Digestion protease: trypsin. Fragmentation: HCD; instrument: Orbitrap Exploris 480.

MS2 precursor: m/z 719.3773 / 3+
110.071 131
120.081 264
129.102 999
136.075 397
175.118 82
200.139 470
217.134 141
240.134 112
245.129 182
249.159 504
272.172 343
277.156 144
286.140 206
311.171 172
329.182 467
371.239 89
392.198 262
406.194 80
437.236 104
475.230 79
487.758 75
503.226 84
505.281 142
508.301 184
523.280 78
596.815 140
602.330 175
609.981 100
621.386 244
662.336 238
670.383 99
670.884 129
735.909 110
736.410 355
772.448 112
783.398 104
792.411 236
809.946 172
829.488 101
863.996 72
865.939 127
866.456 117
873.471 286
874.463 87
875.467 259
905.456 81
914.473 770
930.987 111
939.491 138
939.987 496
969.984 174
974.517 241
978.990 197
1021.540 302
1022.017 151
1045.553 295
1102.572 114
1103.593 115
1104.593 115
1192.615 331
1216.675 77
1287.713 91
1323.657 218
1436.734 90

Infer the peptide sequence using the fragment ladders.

For precursor m/z 719.3773 and charge 3+: neutral mass 2155.110 Da.

y ions read from the C-terminal end; the starting point is water plus a proton (19.018):
y1 175.118: +156.100 = R
y2 272.172: +97.054 = P
y3 371.239: +99.067 = V
y4 508.301: +137.062 = H
y5 621.386: +113.085 = L/I
y6 736.410: +115.024 = D
y7 873.471: +137.061 = H
y8 974.517: +101.046 = T
y9 1045.553: +71.036 = A
y10 1192.615: +147.062 = F
y11 1323.657: +131.042 = M
y12 1436.734: +113.077 = L/I
Spacing between the final y ion and MH+: 719.38 = a gap (residues unknown)

b ions, from the N-terminus, starting at a proton (1.007):
b2 200.139: +199.132 = possibly A + K
b3 329.182: +129.043 = E

b 329.182 plus y 1436.734 differs from the neutral mass plus two protons by 391.21 = a gap (residues unknown)

These steps get as far as {199.132}E{391.21}LMFATHDLHVPR, leaving the gaps open. I and L are not distinguished.

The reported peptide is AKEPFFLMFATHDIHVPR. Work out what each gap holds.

199.132: AK, 199.132 by calculation
391.21: PFF, 391.190 by calculation
Peptide mass: 2155.104 Da (calculated).

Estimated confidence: confident
Interpreted peaks:
y15^2	914.473
b2	200.139
b3	329.182
y6	736.410
y2	272.172
y10	1192.615
y9	1045.553
y7	873.471
imm F	120.081
int PFF	392.198
y5	621.386
y8	974.517
y11^2	662.336
y13^2	792.411
y11	1323.657
y16^2	978.990
y4	508.301
int PF	245.129
y16-18^2	969.984
b3-18	311.171
int PF-28	217.134
y10^2	596.815
imm H	110.071
y14^2	865.939
y13-18^2	783.398
y7^2	437.236
y15^3	609.981
y12	1436.734
y3	371.239
y1	175.118
y15-18^2	905.456
y9^2	523.280
y8^2	487.758
Probably mixed in: LYEMFMGPLKDVKPWATK, charge 3, m/z 718.71; its peaks: b2 277.156, b3 406.194, y4 505.281, y5 602.330, y7 829.488